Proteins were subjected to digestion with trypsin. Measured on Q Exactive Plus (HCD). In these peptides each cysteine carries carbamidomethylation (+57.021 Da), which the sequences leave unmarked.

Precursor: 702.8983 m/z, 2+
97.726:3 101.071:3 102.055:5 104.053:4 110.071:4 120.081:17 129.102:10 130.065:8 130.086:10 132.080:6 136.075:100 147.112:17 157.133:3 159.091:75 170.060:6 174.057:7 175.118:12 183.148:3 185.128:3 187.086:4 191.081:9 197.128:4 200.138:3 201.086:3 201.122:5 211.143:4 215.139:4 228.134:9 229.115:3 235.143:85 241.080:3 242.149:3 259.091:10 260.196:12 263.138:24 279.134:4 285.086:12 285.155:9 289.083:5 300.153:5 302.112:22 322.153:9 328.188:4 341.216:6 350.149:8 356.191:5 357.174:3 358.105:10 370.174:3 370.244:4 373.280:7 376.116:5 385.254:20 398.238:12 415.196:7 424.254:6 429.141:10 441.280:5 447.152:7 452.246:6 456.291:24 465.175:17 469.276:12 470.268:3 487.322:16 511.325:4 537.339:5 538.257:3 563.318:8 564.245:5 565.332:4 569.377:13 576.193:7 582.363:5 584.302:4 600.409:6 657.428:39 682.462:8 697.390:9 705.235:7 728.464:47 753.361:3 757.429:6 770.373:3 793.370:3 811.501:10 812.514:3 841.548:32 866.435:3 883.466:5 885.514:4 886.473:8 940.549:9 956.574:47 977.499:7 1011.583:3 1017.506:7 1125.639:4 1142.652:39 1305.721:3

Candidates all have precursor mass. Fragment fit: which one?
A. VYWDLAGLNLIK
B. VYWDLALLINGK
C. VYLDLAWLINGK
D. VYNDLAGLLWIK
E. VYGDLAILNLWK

A
Matched b and y fragment ions: 13 for A, 9 for B, 4 for C, 5 for D and 4 for E.

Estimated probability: 0.99
Marked peaks:
129.102	y1-H2O
130.086	y1-NH3
136.075	imm Y
147.112	y1
157.133	LA-CO internal
159.091	imm W
185.128	LA internal
200.138	LN-CO internal
201.122	DL-CO internal
228.134	LN internal
229.115	DL internal
235.143	a2
242.149	LAG internal
260.196	y2
263.138	b2
285.155	GLN internal
300.153	DLA internal
302.112	WD internal
322.153	YW-CO internal
341.216	LNL internal
350.149	YW internal
356.191	AGLN internal
357.174	DLAG internal
373.280	y3
398.238	GLNL internal
415.196	WDL internal
465.175	YWD internal
487.322	y4
563.318	y10-NH3^2
564.245	b4
600.409	y5
657.428	y6
728.464	y7
841.548	y8
956.574	y9
1142.652	y10
1305.721	y11